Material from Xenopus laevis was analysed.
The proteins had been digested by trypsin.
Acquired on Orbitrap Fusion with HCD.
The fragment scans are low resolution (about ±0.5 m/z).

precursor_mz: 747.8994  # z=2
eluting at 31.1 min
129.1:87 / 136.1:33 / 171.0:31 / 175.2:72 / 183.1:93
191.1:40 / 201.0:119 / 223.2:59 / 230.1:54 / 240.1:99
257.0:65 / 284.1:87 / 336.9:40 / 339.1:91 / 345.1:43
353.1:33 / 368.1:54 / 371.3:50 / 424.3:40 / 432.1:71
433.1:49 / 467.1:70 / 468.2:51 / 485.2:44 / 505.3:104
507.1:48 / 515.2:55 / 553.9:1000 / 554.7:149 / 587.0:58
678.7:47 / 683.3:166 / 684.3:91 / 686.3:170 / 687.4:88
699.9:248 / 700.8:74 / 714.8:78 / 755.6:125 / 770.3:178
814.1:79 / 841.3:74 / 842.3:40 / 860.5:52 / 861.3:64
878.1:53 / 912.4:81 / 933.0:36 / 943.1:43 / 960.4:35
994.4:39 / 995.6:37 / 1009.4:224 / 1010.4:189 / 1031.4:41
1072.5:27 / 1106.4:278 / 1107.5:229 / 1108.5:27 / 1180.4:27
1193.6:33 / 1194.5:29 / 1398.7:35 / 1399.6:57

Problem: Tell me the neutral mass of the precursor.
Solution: 1493.784 Da, obtained as 2 × (m/z − 1.00728).

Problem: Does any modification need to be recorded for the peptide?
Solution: Nope.

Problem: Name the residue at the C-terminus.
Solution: Arginine, symbol R.

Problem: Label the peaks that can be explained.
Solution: 175.2 y1; 515.2 y5; 683.3 y7; 770.3 y8; 841.3 y9; 912.4 y10; 1009.4 y11; 505.3 y11²⁺; 1106.4 y12; 553.9 y12²⁺; 1193.6 y13; 201.0 b2; 183.1 b2-H2O; 284.1 b3-H2O; 684.3 y7 iso1; 842.3 y9 iso1; 1107.5 y12 iso1; 1194.5 y13 iso1

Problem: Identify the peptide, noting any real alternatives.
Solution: ISTSPPAASPAPVSGR
How sure: 99%
Other contenders: none close

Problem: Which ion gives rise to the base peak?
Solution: The annotation at m/z 553.9 is y12²⁺, which stands for the last 12 residues (PPAASPAPVSGR), charge 2+.

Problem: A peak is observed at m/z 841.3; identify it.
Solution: m/z 841.3 is due to y9, that is, the last 9 residues (ASPAPVSGR), charge 1+.

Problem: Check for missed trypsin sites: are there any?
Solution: None.

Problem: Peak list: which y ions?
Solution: y1, y5, y7, y8, y9, y10, y11, y12 and y13.